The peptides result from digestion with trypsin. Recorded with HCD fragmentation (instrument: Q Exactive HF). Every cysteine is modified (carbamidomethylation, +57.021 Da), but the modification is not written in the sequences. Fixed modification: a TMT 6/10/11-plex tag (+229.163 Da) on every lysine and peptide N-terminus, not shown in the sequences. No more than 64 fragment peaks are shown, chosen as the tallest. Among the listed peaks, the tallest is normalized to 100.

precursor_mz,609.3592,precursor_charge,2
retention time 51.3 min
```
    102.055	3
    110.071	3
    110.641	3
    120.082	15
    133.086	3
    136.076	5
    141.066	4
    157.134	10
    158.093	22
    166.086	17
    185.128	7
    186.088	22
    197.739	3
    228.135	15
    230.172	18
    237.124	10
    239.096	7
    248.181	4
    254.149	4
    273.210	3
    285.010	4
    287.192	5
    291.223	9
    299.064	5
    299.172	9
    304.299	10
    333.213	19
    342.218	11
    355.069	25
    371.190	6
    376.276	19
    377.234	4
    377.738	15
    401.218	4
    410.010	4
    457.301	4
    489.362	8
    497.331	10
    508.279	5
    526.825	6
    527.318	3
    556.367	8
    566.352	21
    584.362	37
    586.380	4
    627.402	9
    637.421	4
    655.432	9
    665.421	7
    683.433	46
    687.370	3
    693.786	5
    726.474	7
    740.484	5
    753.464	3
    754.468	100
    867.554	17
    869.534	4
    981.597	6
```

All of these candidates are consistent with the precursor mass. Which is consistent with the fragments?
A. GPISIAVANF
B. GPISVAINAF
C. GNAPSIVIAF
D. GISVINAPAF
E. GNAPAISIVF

B, sequence GPISVAINAF. Matched b and y ion counts: 5 for A, 9 for B, 4 for C, 5 for D and 2 for E.

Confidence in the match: 99%
Peak assignments: 166.086 (y(1)) | 237.124 (y(2)) | 287.192 (b(1)) | 497.331 (b(3)) | 584.362 (b(4)) | 683.433 (b(5)) | 754.468 (b(6)) | 867.554 (b(7)) | 981.597 (b(8)) | 566.352 (b(4)-H2O) | 665.421 (b(5)-H2O) | 556.367 (a(4)) | 655.432 (a(5)) | 726.474 (a(6)) | 157.134 (internal AI-CO) | 158.093 (internal NA-CO) | 185.128 (internal AI) | 186.088 (internal NA) | 228.135 (internal IN) | 299.172 (internal AIN) | 120.082 (imm. F) | 230.172 (whole tag)